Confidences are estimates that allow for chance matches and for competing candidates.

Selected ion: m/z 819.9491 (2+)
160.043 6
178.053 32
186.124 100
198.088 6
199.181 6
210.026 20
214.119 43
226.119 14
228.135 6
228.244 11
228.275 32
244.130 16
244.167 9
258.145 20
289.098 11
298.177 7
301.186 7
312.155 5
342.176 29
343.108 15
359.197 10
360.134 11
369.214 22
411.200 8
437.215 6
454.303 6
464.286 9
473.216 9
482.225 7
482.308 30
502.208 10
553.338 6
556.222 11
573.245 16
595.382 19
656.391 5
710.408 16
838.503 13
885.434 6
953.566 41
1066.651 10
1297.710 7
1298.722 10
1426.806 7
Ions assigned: 186.124 [a2]; 214.119 [b2]; 228.135 [int. VQ]; 244.130 [int. DK]; 244.167 [y2]; 289.098 [int. QC(cam)]; 298.177 [int. PTV]; 342.176 [b3]; 359.197 [y3]; 360.134 [int. QC(cam)A]; 369.214 [int. PTVA]; 473.216 [int. QC(cam)AL]; 502.208 [b4]; 556.222 [b5-NH3]; 573.245 [b5]; 595.382 [int. PTVALI]; 656.391 [y6]; 838.503 [y8-H2O]; 953.566 [y9]; 1066.651 [y10]; 1297.710 [y12]; 1298.722 [y12 13C]
Potential peptides: {"(cam)-GVQC(cam)ALPTVALIDKP": 0.75, "another sequence or form": 0.25}

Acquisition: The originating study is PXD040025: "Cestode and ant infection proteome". Source species: Temnothorax nylanderi. Digest: trypsin. The instrument was Q Exactive HF, and the fragmentation method was HCD.